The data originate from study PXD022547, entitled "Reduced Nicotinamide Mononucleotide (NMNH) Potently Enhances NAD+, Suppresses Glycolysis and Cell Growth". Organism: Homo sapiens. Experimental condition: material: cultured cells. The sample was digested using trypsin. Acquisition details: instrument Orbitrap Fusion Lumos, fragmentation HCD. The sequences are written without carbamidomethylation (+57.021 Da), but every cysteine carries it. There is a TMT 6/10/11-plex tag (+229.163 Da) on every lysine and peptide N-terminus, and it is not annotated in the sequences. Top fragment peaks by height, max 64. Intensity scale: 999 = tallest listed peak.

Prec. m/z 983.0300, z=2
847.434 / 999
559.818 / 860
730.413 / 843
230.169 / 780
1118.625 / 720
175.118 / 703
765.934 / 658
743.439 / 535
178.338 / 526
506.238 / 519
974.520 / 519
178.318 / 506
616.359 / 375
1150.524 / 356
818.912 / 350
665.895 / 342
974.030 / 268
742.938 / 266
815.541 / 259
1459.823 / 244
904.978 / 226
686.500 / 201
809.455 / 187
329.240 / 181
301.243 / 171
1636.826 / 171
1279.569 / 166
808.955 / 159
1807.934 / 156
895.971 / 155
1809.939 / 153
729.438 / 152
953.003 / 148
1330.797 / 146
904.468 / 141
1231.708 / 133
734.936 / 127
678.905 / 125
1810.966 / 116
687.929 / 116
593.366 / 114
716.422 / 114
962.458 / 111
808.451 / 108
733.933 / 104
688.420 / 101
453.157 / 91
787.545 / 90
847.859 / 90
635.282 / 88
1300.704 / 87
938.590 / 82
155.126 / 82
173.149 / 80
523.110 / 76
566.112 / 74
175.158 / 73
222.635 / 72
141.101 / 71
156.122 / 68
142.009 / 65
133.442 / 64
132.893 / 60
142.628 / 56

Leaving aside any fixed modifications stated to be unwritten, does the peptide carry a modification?
Yes, it is modified: deamidation on N6.

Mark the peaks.
175.118 is y1; 506.238 is y4; 635.282 is y5; 847.434 is y7; 962.458 is y8; 1150.524 is y10; 1279.569 is y11; 1636.826 is y12; 818.912 is y12^2; 329.240 is b1; 686.500 is b2; 815.541 is b3; 1118.625 is b6; 559.818 is b6^2; 1231.708 is b7; 616.359 is b7^2; 1330.797 is b8; 665.895 is b8^2; 1459.823 is b9; 730.413 is b9^2; 765.934 is b10^2; 895.971 is b12^2; 301.243 is a1; 787.545 is a3; 974.030 is precursor-H2O^2; 974.520 is precursor-NH3^2; 230.169 is whole tag

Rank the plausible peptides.
VKEGMN(deam)IVEAMER [high, 99%]

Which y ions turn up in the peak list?
y1, y4, y5, y7, y8, y10, y11 and y12.